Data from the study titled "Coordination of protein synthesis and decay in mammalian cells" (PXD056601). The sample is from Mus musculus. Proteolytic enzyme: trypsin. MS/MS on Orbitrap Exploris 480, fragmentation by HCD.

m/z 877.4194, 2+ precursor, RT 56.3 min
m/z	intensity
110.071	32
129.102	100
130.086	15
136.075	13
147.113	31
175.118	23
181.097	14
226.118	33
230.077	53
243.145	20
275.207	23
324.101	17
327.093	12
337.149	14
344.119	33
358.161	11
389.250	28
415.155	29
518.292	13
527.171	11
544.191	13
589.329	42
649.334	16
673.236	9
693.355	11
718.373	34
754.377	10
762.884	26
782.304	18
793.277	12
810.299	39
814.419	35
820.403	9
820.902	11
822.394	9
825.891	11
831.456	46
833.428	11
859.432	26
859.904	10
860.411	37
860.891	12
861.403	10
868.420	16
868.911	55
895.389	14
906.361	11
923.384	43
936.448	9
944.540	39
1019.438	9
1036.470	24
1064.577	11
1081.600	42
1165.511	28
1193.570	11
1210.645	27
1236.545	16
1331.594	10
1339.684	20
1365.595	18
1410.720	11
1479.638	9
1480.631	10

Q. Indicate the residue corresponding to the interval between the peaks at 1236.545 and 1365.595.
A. The residue mass of glutamate (E) is 129.043, which matches the gap of 129.050.

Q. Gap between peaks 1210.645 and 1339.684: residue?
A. The peaks are 129.039 apart, matching glutamate (E) with residue mass 129.043.

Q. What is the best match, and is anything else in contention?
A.
- NDNAEEHLLEAENKK 99%

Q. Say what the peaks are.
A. imm. H 110.07, y1-18 129.10, y1-17 130.09, y1 147.11, b2 230.08, internal NK 243.15, y2 275.21, b3-17 327.09, b3 344.12, y3 389.25, b4 415.16, y4 518.29, b5-17 527.17, y5 589.33, b6 673.24, y6 718.37, y13-17^2 754.38, y13^2 762.88, a7 782.30, b7-17 793.28, b7 810.30, y14^2 820.40, y14^2+i 820.90, y7 831.46, prec-18^2 868.42, prec-17^2 868.91, a8 895.39, b8-17 906.36, b8 923.38, y8 944.54, b9-17 1019.44, b9 1036.47, y9-17 1064.58, y9 1081.60, b10 1165.51, y10 1210.65, b11 1236.55, y11 1339.68, b12 1365.60, y12 1410.72, b13 1479.64, b13+i 1480.63